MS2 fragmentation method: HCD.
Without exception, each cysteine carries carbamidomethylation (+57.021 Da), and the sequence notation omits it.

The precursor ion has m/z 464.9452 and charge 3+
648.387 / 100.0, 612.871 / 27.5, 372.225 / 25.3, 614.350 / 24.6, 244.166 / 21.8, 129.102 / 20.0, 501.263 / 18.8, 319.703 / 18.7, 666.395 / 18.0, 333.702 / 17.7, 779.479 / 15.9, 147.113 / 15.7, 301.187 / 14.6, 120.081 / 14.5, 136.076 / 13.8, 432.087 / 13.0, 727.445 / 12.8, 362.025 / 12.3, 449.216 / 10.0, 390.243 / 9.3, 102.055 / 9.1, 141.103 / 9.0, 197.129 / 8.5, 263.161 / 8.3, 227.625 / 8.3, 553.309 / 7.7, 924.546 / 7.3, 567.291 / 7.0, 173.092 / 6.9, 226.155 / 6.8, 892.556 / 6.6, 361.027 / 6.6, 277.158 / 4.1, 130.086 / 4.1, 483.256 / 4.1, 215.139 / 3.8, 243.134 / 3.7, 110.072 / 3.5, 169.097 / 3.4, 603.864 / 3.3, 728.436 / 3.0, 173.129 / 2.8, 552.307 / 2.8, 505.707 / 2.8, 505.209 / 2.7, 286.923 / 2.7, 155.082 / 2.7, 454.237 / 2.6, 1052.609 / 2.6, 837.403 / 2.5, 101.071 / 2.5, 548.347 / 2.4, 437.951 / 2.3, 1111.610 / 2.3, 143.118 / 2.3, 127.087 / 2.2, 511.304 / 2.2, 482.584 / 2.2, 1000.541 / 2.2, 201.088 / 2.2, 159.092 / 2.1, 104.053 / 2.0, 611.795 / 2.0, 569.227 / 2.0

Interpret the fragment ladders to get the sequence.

For the precursor at m/z 464.9452 in charge state 3+, the neutral mass is 1391.814 Da.

For the y series, read from the C-terminus and start from water plus a proton (19.018):
y1 147.113: +128.095 = K
y2 244.166: +97.053 = P
y3 301.187: +57.021 = G
y4 372.225: +71.038 = A
y5 501.263: +129.038 = E
y6 614.350: +113.087 = L/I
End of the y ladder to MH+: 778.47 = an open gap

The b series is read from the N-terminus and starts from a proton (1.007):
b2 169.097: +168.090 = possibly A + P (order not shown)
b4 454.237: +285.140 = possibly E + R, or V + W (order not shown)
b5 553.309: +99.072 = V
b6 666.395: +113.086 = L/I
b7 779.479: +113.084 = L/I
b8 892.556: +113.077 = L/I

So far the sequence reads {168.090}{285.140}VLLLEAGPK, with masses in place of the unread parts. L is written for L/I.

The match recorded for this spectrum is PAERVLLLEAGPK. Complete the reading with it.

PA accounts for the 168.090 gap (calc. 168.090).
ER accounts for the 285.140 gap (calc. 285.144).
Total: 1391.814 Da calculated, 1391.814 Da from the precursor.

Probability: 99%
What each peak is: imm. E at 102.055, internal GP-CO at 127.087, y1-H2O+ at 129.102, y1-NH3+ at 130.086, a2+ at 141.103, y1+ at 147.113, internal GP at 155.082, b2+ at 169.097, internal AE-CO at 173.092, internal AE at 201.088, internal LE-CO at 215.139, y2-H2O+ at 226.155, b4++ at 227.625, internal LE at 243.134, y2+ at 244.166, b5++ at 277.158, y3+ at 301.187, b6++ at 333.702, y4+ at 372.225, b7++ at 390.243, b4+ at 454.237, y5-H2O+ at 483.256, y5+ at 501.263, b9++ at 511.304, y10++ at 548.347, b5+ at 553.309, y11-H2O++ at 603.864, y11++ at 612.871, y6+ at 614.350, y12++ at 648.387, b6+ at 666.395, b7+ at 779.479, b8+ at 892.556